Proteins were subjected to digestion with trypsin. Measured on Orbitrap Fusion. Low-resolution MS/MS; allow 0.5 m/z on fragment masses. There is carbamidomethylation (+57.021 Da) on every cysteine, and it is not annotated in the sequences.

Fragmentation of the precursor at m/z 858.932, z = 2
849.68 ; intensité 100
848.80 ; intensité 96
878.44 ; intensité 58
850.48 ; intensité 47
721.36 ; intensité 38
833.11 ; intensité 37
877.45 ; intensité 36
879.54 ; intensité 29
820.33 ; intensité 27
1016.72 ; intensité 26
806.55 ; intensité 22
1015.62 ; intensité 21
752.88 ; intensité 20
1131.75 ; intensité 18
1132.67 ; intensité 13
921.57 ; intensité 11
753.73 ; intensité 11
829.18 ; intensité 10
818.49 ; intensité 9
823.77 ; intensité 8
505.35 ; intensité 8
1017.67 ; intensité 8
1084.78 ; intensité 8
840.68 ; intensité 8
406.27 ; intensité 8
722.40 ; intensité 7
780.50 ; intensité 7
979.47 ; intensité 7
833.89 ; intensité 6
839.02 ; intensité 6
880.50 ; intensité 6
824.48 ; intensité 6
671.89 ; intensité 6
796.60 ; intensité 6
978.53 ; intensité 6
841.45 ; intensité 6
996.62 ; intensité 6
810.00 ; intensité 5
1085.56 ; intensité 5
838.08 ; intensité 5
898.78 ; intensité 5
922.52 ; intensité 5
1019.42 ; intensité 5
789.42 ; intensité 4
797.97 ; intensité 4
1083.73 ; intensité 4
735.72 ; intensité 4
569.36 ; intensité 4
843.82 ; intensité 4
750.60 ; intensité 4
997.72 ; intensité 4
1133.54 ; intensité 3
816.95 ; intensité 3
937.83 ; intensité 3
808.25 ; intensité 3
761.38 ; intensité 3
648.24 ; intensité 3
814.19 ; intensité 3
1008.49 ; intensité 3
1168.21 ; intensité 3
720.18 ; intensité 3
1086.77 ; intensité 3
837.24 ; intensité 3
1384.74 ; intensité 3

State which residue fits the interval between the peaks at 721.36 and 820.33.
gap=98.97; residue=valine (V); residue mass=99.07

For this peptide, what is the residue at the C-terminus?
That is arginine (R).

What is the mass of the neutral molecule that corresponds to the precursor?
1715.849 Da, obtained as 2 × (m/z − 1.00728).

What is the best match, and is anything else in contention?
VISGDNPLTVSEVACR - firm

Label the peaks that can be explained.
y3: 406.27
y4: 505.35
b6-NH3: 569.36
y6: 721.36
y6 M+1: 722.40
y14++: 752.88
b8: 796.60
y7: 820.33
prec-H2O++: 849.68
y8: 921.57
y8 M+1: 922.52
b10-H2O: 978.53
b10: 996.62
b10 M+1: 997.72
b11: 1083.73
y10: 1131.75
y10 M+1: 1132.67

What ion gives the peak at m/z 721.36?
The ion at m/z 721.36 is y6, corresponding to the last 6 residues (SEVACR), charge 1+.